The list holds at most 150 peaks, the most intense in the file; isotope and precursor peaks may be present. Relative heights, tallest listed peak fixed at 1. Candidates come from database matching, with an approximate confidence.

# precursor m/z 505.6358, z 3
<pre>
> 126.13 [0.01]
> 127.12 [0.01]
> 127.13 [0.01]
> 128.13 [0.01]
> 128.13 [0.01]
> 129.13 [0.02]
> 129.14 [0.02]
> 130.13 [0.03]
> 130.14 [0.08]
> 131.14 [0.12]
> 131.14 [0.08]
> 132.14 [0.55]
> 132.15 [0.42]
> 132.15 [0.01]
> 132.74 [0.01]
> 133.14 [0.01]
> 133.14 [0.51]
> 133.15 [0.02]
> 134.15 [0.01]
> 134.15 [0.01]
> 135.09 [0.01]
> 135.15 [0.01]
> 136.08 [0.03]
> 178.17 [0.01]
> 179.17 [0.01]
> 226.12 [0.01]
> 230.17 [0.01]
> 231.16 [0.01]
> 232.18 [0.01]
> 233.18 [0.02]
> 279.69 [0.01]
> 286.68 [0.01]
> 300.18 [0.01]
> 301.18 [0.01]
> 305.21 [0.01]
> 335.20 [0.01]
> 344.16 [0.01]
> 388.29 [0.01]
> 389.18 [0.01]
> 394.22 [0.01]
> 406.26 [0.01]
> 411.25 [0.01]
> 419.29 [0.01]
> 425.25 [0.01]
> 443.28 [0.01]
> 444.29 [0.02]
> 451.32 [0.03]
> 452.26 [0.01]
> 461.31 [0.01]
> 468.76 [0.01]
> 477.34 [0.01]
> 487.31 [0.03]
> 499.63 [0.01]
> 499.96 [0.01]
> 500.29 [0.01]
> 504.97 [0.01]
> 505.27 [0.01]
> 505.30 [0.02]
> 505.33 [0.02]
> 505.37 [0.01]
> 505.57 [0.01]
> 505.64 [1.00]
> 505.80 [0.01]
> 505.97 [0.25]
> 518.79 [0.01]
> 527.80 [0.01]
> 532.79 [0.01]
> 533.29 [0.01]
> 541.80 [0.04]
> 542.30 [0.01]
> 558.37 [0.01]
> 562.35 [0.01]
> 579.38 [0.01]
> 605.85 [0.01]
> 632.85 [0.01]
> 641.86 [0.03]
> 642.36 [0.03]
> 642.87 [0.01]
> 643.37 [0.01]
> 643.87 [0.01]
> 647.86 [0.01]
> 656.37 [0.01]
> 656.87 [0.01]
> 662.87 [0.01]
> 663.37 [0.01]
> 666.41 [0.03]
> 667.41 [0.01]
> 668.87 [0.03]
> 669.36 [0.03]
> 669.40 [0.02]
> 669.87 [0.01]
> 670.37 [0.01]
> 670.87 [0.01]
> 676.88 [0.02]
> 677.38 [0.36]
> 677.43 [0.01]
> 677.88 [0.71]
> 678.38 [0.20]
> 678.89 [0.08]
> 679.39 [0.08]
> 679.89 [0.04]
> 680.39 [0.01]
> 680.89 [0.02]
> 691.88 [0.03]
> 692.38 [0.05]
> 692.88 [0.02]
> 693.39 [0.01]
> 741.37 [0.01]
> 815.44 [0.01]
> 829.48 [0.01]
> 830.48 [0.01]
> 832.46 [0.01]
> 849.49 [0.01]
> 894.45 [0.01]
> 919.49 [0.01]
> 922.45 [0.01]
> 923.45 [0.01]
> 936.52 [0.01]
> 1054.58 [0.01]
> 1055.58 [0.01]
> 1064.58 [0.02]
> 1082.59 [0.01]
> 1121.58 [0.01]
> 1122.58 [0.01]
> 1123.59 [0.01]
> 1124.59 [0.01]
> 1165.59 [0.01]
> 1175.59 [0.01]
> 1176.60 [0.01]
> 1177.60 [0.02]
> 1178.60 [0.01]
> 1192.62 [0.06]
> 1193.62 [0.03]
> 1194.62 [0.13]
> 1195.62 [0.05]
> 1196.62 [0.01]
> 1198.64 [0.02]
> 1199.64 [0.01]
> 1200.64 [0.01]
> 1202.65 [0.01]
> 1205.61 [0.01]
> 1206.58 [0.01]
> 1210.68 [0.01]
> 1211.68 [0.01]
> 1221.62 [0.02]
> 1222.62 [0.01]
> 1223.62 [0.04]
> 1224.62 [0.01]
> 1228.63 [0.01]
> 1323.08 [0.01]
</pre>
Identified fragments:
mz,ion
451.32,y(1) +K[TMTpro]
579.38,y(2) +Q
666.41,y(3) +S
829.48,y(4) +Y
1054.58,y(6) +PQ
527.80,y(6)²⁺
461.31,b(1) +[TMTpro]-R
231.16,b(1)²⁺
558.37,b(2) +P
279.69,b(2)²⁺
849.49,b(4) +QY
425.25,b(4)²⁺
936.52,b(5) +S
468.76,b(5)²⁺
1064.58,b(6) +Q
532.79,b(6)²⁺
562.35,y(2)-NH3
518.79,y(6)-H2O²⁺
669.40,b(3)-NH3
335.20,b(3)-NH3²⁺
832.46,b(4)-NH3
919.49,b(5)-NH3
499.63,precursor-H2O³⁺
499.96,precursor-NH3³⁺
505.64,precursor³⁺
136.08,imm(Y)
305.21,whole tag
126.13,reporter ion
127.12,reporter ion
127.13,reporter ion
128.13,reporter ion
128.13,reporter ion
129.13,reporter ion
129.14,reporter ion
130.13,reporter ion
130.14,reporter ion
131.14,reporter ion
131.14,reporter ion
132.14,reporter ion
132.15,reporter ion
132.15,reporter ion
133.14,reporter ion
133.15,reporter ion
134.15,reporter ion
134.15,reporter ion
135.15,reporter ion
500.29,precursor-NH3³⁺ 13C
505.97,precursor³⁺ 13C
533.29,b(6)²⁺ 13C
667.41,y(3) 13C
830.48,y(4) 13C
1055.58,y(6) 13C
Best candidate: [TMTpro]-RPQYSQK[TMTpro] (confidence 90%)
PTMs: a TMTpro tag on the N-terminus and a TMTpro tag on K7
Matched intensity: 56%
Protein match: Protein furry homolog (Fry, E9Q8I9)
Taxon: Mus musculus

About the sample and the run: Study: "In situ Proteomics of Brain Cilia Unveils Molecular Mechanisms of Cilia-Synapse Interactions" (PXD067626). Species sampled: Mus musculus. Recorded for this sample: extract: streptavidin-enriched biotinylated proteins; fraction: fraction 9. The digestion used trypsin. Fragmentation was carried out by HCD.